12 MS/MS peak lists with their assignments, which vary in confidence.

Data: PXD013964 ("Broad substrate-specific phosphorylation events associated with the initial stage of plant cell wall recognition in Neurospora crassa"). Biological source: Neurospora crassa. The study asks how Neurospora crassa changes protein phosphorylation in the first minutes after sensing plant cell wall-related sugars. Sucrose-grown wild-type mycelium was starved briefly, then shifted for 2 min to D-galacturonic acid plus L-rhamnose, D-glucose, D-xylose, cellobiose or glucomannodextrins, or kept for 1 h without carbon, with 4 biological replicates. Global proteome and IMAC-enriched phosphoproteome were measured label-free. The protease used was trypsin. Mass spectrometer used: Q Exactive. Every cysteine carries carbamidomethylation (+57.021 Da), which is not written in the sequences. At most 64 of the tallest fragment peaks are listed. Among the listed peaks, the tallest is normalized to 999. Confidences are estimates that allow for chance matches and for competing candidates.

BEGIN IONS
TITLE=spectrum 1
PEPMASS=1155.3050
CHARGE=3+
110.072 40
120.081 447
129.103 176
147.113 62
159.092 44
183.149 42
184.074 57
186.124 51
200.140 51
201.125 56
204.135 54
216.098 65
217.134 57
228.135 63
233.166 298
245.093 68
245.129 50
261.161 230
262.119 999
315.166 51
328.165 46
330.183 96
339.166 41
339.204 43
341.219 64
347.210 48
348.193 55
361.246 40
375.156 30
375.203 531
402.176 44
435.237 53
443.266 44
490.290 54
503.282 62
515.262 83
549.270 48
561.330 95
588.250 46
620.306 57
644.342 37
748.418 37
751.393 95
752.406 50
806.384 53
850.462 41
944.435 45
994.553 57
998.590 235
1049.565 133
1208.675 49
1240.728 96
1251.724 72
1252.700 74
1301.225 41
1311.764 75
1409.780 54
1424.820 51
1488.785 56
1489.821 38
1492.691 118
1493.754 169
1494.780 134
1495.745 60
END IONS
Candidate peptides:
  FNLLSASEVSGTGLVHAGANLLAGGKPIQVAETLK as its M+1 isotope [80%]
  FNLLSASEVSGTGLVHAGAN[+0.9840]LLAGGKPIQVAETLK [5%]
The extra dalton could be deamidation or an isotope peak.
Annotation under the best match: 110.072 immonium H, 120.081 immonium F, 129.103 y1-H2O, 147.113 y1, 186.124 GK internal, 200.140 NL-CO internal, 201.125 LS internal, 216.098 GTG internal, 228.135 NL internal, 245.093 b2-NH3, 262.119 b2, 339.204 PIQ internal, 341.219 NLL internal, 347.210 a3, 361.246 y3, 375.203 b3, 490.290 y4, 561.330 y5, 994.553 y20²⁺, 998.590 y9, 1240.728 y12, 1251.724 y26²⁺, 1301.225 y27²⁺, 1311.764 y13

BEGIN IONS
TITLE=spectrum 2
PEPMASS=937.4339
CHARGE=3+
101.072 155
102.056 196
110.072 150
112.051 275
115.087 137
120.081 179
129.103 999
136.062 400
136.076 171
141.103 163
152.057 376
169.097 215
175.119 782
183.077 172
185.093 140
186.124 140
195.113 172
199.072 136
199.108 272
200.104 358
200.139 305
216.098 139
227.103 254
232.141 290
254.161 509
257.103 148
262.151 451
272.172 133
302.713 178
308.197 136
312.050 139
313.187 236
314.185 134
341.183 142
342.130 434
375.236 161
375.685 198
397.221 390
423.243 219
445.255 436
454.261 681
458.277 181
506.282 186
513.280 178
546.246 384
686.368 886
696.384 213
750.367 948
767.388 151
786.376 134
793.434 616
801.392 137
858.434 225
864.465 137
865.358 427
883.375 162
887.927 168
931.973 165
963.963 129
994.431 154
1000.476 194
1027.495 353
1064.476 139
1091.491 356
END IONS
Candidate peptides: none found

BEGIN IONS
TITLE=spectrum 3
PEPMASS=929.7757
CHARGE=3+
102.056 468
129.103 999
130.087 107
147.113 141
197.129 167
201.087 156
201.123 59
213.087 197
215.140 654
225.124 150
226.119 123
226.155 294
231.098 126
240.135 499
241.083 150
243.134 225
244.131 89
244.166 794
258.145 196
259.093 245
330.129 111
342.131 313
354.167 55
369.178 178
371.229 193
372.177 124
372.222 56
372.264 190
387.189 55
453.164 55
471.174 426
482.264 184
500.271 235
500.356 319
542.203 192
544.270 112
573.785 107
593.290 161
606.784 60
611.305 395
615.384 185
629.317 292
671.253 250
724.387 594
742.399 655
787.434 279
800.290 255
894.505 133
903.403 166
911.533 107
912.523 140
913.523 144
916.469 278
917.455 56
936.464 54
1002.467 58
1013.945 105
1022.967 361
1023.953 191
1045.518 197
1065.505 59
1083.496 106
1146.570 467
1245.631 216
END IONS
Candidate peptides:
  EIEKEIPDEEAEEVTEEGDDKKPK as its M+1 isotope [99%]
Annotation: 102.056 a1, 129.103 y1-H2O, 130.087 y1-NH3, 147.113 y1, 201.087 EA internal, 201.123 VT internal, 213.087 PD internal, 215.140 a2, 225.124 b2-H2O, 226.155 y2-H2O, 231.098 TE internal, 240.135 EK-H2O internal, 241.083 EE-H2O internal, 243.134 b2, 244.131 DK internal, 244.166 y2, 258.145 EK internal, 259.093 EE internal, 330.129 EEA internal, 342.131 PDE internal, 354.167 b3-H2O, 369.178 EKE-H2O internal, 371.229 IEK internal, 372.177 b3, 372.222 DKK internal, 372.264 y3, 387.189 EKE internal, 471.174 PDEE internal, 482.264 b4-H2O, 500.271 b4, 500.356 y4, 573.785 y10²⁺, 606.784 b10²⁺, 611.305 b5-H2O, 615.384 y5, 629.317 b5, 671.253 PDEEAE internal, 724.387 b6-H2O, 742.399 b6, 787.434 y7, 916.469 y8, 936.464 b8-H2O, 1013.945 y18-H2O²⁺, 1022.967 y18²⁺, 1045.518 y9, 1065.505 b9-H2O, 1146.570 y10, 1245.631 y11

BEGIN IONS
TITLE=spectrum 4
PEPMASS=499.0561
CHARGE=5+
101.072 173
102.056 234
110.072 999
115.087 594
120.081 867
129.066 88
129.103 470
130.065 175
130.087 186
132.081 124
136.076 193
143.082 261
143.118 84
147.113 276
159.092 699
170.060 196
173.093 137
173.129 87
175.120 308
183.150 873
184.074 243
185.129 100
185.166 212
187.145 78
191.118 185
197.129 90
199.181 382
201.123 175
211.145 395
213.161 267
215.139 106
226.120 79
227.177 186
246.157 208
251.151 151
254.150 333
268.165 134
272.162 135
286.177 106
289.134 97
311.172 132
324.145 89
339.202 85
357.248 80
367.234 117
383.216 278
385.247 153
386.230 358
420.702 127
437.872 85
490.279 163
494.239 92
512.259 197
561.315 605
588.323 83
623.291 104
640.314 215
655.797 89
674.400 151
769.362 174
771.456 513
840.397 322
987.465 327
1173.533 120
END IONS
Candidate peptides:
  AAPIQTDKEIIHWFAEQEHAR as its M+1 isotope [95%]
Annotation: 101.072 immonium Q, 102.056 immonium E, 110.072 immonium H, 115.087 a2, 120.081 immonium F, 143.082 b2, 159.092 immonium W, 175.120 y1, 246.157 y2, 339.202 PIQ internal, 383.216 y3, 420.702 y7²⁺, 494.239 y8²⁺, 512.259 y4, 623.291 y5-NH3, 640.314 y5, 769.362 y6, 840.397 y7, 987.465 y8

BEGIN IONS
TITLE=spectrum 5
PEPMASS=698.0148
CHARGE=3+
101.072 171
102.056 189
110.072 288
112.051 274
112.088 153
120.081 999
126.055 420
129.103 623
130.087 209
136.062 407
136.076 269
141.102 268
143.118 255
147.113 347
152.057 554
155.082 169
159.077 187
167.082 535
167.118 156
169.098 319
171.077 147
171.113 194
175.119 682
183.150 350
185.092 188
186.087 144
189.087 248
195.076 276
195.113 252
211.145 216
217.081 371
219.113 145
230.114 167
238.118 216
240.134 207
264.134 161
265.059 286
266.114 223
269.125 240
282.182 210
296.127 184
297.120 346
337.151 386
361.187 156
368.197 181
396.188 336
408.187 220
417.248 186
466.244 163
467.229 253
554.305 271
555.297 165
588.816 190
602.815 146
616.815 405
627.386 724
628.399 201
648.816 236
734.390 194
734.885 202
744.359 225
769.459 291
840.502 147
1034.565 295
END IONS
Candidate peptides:
  QGGAVAFASTPS[+79.9663]PAAAPIAAQK as its M+1 isotope [40%]
  QGGAVAFAST[+79.9663]PSPAAAPIAAQK as its M+1 isotope [35%]
  QGGAVAFAS[+79.9663]TPSPAAAPIAAQK as its M+1 isotope [15%]
Same sequence; the site is what is uncertain.
Annotation under the best match: 101.072 a1, 120.081 immonium F, 129.103 y1-H2O, 130.087 y1-NH3, 147.113 y1, 186.087 b2, 240.134 PAA internal, 282.182 API internal, 297.120 b4-NH3, 396.188 b5-NH3, 417.248 y4, 466.244 b6-H2O, 467.229 b6-NH3, 627.386 y6, 769.459 y8, 840.502 y9

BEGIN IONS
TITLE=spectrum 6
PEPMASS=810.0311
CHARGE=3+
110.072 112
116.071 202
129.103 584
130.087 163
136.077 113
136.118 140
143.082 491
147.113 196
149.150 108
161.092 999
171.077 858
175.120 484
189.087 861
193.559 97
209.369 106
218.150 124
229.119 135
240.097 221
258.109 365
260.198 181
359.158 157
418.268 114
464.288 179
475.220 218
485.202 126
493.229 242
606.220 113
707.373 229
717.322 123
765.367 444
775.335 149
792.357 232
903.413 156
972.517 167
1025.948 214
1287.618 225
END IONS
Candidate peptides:
  TSSTSGTSTDNTAEDHKNEGFLK as its M+1 isotope [80%]
  TSSTSGTSTDN[+0.9840]TAEDHKNEGFLK [10%]
The extra dalton could be deamidation or an isotope peak.
Annotation under the best match: 110.072 immonium H, 129.103 y1-H2O, 130.087 y1-NH3, 147.113 y1, 161.092 a2, 171.077 b2-H2O, 189.087 b2, 258.109 b3-H2O, 260.198 y2, 359.158 b4-H2O, 464.288 y4, 707.373 y6, 903.413 y16²⁺, 972.517 y8, 1287.618 y11

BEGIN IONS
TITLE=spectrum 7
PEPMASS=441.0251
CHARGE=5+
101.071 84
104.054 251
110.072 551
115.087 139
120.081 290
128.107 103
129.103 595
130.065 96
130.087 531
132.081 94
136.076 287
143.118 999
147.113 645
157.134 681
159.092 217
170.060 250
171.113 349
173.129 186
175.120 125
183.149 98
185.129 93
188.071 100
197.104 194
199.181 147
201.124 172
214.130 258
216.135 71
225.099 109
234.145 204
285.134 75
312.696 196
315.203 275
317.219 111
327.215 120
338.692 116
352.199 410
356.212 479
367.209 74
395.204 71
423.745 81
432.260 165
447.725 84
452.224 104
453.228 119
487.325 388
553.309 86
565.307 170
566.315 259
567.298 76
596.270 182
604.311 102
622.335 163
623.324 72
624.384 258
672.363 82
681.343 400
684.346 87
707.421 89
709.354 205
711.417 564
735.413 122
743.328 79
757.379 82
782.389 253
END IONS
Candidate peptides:
  AIMGRPLEQYFHGDHTLSK as its M+1 isotope [80%]
Annotation: 101.071 immonium Q, 104.054 immonium M, 110.072 immonium H, 120.081 immonium F, 129.103 y1-H2O, 130.087 y1-NH3, 136.076 immonium Y, 147.113 y1, 157.134 a2, 185.129 b2, 216.135 y2-H2O, 234.145 y2, 352.199 HTL internal, 447.725 y8²⁺, 757.379 y7

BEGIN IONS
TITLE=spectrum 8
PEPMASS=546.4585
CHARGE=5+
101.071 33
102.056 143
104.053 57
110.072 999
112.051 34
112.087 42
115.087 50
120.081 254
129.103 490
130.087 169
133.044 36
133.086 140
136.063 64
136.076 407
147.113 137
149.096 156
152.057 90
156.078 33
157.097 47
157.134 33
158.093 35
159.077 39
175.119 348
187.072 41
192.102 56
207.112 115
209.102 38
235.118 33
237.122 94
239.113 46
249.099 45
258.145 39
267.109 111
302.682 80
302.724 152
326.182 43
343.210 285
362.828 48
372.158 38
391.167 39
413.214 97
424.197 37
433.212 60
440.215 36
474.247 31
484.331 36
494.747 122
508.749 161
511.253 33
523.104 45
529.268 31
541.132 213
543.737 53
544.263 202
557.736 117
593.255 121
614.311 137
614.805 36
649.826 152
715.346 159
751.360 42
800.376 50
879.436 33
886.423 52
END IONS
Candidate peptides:
  RS[+79.9663]MSGLHQHALMAANRPMSPMPAR as its M+1 isotope [50%]
  RSMS[+79.9663]GLHQHALMAANRPMSPMPAR as its M+1 isotope [35%]
Same sequence; the site is what is uncertain.
Annotation under the best match: 101.071 immonium Q, 104.053 immonium M, 110.072 immonium H, 112.087 immonium R-NH3, 158.093 y1-NH3, 175.119 y1, 209.102 HA internal, 258.145 SGL internal, 326.182 y3-NH3, 343.210 y3, 372.158 b9³⁺, 440.215 b8-H3PO4²⁺, 474.247 y4, 508.749 b9-H3PO4²⁺, 544.263 b10-H3PO4²⁺, 557.736 b9²⁺, 593.255 b10²⁺, 614.311 y11²⁺, 649.826 y12²⁺, 715.346 y13²⁺, 751.360 b7-H3PO4, 879.436 b8-H3PO4, 886.423 y8

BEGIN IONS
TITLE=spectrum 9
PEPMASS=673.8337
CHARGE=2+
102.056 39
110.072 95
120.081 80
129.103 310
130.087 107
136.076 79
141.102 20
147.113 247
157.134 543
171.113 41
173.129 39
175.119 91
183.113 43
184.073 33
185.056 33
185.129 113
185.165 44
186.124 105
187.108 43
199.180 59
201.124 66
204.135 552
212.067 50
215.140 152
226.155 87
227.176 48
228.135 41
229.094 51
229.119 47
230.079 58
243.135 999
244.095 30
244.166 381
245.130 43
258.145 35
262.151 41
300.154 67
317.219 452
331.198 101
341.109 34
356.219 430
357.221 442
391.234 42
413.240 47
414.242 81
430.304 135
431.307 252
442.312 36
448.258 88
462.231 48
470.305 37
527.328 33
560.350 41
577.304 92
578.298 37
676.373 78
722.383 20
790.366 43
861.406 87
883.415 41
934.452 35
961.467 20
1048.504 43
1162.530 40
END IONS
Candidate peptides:
  AINNEQ[+0.9840]VEGFPK [80%]
  AINN[+0.9840]EQVEGFPK [10%]
  AIN[+0.9840]NEQVEGFPK [10%]
Same sequence; the site is what is uncertain.
Annotation under the best match: 102.056 immonium E, 120.081 immonium F, 129.103 y1-H2O, 130.087 y1-NH3, 147.113 y1, 157.134 a2, 185.129 b2, 226.155 y2-H2O, 244.166 y2, 391.234 y3, 448.258 y4, 577.304 y5, 676.373 y6, 934.452 y8, 1048.504 y9, 1162.530 y10

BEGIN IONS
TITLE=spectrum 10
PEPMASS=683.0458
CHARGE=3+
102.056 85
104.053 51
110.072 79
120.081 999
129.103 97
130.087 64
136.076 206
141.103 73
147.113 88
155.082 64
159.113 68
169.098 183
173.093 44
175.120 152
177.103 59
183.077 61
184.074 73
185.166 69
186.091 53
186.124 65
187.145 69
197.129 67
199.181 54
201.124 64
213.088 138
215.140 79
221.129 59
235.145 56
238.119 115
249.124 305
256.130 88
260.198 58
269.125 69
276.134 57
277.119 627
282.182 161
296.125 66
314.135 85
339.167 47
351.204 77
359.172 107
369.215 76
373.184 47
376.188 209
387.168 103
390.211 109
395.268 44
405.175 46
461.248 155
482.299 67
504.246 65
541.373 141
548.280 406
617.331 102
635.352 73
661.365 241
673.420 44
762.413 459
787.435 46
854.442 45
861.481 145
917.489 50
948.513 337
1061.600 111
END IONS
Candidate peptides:
  FEVIGAPASLLSVTLSASQR as its M+1 isotope [99%]
Annotation: 102.056 immonium E, 120.081 immonium F, 141.103 AP-CO internal, 169.098 AP internal, 175.120 y1, 187.145 TL-CO internal, 197.129 TL-H2O internal, 201.124 SL internal, 215.140 TL internal, 238.119 PAS-H2O internal, 249.124 a2, 256.130 PAS internal, 277.119 b2, 369.215 PASL internal, 373.184 y3-NH3, 376.188 b3, 390.211 y3, 461.248 y4, 482.299 PASLL internal, 548.280 y5, 617.331 b6, 661.365 y6, 762.413 y7, 854.442 b9-H2O, 861.481 y8, 948.513 y9, 1061.600 y10

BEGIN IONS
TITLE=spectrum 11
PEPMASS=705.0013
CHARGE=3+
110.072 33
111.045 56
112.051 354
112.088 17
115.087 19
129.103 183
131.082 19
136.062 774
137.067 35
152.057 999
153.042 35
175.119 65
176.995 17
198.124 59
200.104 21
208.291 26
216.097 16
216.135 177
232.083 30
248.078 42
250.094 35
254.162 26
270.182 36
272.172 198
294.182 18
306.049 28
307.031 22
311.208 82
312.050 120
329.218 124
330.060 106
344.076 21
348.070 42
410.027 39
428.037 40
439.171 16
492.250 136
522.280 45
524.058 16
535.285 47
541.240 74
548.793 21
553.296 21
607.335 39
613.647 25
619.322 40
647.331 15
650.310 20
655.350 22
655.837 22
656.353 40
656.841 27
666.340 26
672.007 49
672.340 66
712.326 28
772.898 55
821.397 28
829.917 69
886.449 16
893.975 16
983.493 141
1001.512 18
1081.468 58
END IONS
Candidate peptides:
  S[+79.9663]ASKNGNNRPEKVDSSSVR as its M+1 isotope [60%]
  SAS[+79.9663]KNGNNRPEKVDSSSVR as its M+1 isotope [15%]
Same sequence; the site is what is uncertain.
Annotation under the best match: 112.088 immonium R-NH3, 175.119 y1, 535.285 y5, 650.310 y6, 672.007 prec-H3PO4³⁺, 672.340 prec-H3PO4³⁺ iso1, 772.898 y14²⁺, 821.397 y15-NH3²⁺, 829.917 y15²⁺, 893.975 y16²⁺

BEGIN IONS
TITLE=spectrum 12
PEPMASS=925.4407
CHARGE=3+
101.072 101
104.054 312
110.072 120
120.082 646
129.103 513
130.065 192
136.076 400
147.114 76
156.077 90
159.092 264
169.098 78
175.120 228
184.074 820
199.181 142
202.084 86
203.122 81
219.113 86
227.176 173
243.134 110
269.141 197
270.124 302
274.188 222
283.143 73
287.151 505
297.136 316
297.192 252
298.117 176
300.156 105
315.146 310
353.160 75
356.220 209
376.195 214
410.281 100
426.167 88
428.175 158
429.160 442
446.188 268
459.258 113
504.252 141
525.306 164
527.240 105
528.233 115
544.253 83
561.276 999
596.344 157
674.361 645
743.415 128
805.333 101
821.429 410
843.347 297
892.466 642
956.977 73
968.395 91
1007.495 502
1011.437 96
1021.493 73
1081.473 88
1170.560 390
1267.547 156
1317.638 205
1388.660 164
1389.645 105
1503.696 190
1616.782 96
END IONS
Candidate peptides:
  QWMVNSDPAKLDAFYDAFLGQGGSR as its M+1 isotope [99%]
Annotation: 101.072 a1, 104.054 immonium M, 120.082 immonium F, 136.076 immonium Y, 159.092 immonium W, 169.098 PA internal, 175.120 y1, 184.074 NS-H2O internal, 202.084 NS internal, 219.113 AF internal, 287.151 a2, 297.136 b2-H2O, 297.192 PAK internal, 298.117 b2-NH3, 300.156 LDA internal, 315.146 b2, 376.195 y4, 410.281 PAKL internal, 426.167 FYD internal, 428.175 b3-H2O, 429.160 b3-NH3, 446.188 b3, 504.252 y5, 525.306 PAKLD internal, 527.240 b4-H2O, 528.233 b4-NH3, 544.253 y6-NH3, 561.276 y6, 596.344 PAKLDA internal, 674.361 y7, 821.429 y8, 843.347 b7-H2O, 892.466 y9, 956.977 y18²⁺, 1007.495 y10, 1011.437 b9-H2O, 1170.560 y11, 1317.638 y12, 1388.660 y13, 1503.696 y14, 1616.782 y15